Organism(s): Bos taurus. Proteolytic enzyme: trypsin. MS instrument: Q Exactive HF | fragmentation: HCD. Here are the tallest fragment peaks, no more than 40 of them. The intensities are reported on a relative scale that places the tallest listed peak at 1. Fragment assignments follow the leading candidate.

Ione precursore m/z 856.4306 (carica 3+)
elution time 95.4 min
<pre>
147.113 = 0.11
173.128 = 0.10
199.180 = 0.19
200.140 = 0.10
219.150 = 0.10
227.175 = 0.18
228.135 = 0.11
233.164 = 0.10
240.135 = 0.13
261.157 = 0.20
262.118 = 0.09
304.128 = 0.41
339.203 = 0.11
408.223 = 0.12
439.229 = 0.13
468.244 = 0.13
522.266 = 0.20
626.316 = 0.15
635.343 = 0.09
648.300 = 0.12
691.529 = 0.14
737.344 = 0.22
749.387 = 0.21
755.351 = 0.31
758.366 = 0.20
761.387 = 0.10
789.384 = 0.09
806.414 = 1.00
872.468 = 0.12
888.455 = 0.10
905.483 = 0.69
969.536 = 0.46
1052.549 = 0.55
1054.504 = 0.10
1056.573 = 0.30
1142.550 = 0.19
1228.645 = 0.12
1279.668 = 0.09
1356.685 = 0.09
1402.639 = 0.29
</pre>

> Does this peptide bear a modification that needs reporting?
Yes. Modification list: cyclisation to pyroglutamate on the N-terminus.

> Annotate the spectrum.
147.11 (y1) | 261.16 (y2) | 408.22 (y3) | 522.27 (y4) | 635.34 (y5) | 749.39 (y6) | 806.41 (y7) | 905.48 (y8) | 1052.55 (y9) | 1279.67 (y11) | 240.14 (b2) | 339.20 (b3) | 468.24 (b4) | 626.32 (b6) | 755.35 (b7) | 1054.50 (b10) | 1402.64 (b13) | 758.37 (b14^2+) | 789.38 (y7-NH3) | 888.46 (y8-NH3) | 737.34 (b7-H2O) | 200.14 (internal NL-CO) | 228.14 (internal NL) | 262.12 (internal FN) | 648.30 (internal PTTSFN)

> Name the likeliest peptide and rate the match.
(-17.03)-QKVEGTEPTTSFNLFVGNLNFNK (confidence 99%)

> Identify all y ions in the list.
y1, y2, y3, y4, y5, y6, y7, y8, y9 and y11.

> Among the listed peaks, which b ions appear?
b2, b3, b4, b6, b7, b10, b13 and b14.

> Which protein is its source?
Nucleolin (NCL, E1B8K6), residues 306 to 328.

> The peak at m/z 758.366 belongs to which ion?
m/z 758.366 is assigned as b14^2+, that is, the first 14 residues (QKVEGTEPTTSFNL), charge 2+.